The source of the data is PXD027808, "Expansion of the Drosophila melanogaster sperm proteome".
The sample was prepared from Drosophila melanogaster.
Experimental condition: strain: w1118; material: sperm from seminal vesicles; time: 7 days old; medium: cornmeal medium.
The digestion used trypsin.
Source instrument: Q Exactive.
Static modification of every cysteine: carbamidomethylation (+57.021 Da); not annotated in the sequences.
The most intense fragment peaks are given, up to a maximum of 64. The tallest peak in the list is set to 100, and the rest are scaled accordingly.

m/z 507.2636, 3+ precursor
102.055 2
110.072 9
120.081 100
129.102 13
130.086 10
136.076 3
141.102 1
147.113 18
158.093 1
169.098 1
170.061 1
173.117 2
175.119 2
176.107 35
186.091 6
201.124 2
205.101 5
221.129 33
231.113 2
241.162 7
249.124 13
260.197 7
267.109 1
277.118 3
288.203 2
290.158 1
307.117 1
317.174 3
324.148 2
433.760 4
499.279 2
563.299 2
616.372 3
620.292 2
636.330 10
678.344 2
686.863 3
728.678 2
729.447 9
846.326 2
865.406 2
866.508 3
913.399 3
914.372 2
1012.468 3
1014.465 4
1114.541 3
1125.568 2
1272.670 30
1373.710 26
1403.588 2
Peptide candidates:
#1 FTFEEHLQEVIK - 99%
Mods: none | Molecular formula: C71H106N16O21 | Monoisotopic mass: 1518.7718 Da | Precursor mass error: -1.9 ppm | Intensity explained: 61% | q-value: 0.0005 | Source protein: Dynein heavy chain at 62B (Dhc62B, Q7KVA7) | Order taken from the database: F3-E5, Q8-V10
Fragment assignments:
mz,ion
120.081,imm(F)
221.129,a2
147.113,y1
129.102,y1-H2O
249.124,b2
636.330,y10²⁺
130.086,y1-NH3
110.072,imm(H)
729.447,y6
260.197,y2
433.760,y7²⁺
1014.465,b8-H2O
616.372,y5
686.863,y11²⁺
277.118,internal-FE
866.508,y7
231.113,b2-H2O
678.344,b11-H2O²⁺
102.055,imm(E)
267.109,internal-EH